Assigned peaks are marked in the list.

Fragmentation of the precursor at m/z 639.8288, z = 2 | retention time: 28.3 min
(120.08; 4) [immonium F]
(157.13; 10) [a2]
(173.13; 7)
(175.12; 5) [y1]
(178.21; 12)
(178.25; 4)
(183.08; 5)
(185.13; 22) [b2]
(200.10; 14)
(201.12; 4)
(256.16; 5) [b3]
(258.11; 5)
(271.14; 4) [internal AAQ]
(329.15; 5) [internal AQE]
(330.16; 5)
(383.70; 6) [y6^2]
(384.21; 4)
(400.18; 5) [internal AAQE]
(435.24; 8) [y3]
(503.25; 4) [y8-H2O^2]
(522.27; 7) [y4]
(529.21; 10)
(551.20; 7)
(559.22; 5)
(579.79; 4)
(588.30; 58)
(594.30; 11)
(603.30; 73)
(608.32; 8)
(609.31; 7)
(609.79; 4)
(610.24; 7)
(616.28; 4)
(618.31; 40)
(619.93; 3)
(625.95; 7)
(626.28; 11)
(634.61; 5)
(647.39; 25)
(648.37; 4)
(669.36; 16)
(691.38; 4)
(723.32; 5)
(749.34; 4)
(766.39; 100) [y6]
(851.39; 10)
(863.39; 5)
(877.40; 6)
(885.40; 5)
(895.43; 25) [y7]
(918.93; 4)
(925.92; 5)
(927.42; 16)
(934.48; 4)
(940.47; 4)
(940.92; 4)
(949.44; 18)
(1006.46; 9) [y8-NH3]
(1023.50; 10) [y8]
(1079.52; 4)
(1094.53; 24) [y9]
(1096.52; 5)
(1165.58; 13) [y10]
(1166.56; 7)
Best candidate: IAAQEPFSPYR
P(correct): 99%
Modified residues: none | Error: +2.0 ppm | Explained intensity: 36% | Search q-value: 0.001 | Observed mass: 1277.643 Da | Stretches of unproven order: P6-F7, P9-Y10

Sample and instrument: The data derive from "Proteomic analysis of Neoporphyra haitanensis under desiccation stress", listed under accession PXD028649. Taxonomy: Pyropia haitanensis. The study asks how the intertidal red alga Neoporphyra haitanensis responds at the protein level to desiccation and rehydration cycling. Thalli were air-dried to set relative water contents and then rehydrated. These runs compare fully hydrated thalli with thalli dried to 5% relative water content, using label-free proteomics. Experimental condition: material: thalli; treatment: desiccation to 5% relative water content. Digestion protease: trypsin. Instrument: Orbitrap Fusion Lumos (fragmentation by HCD).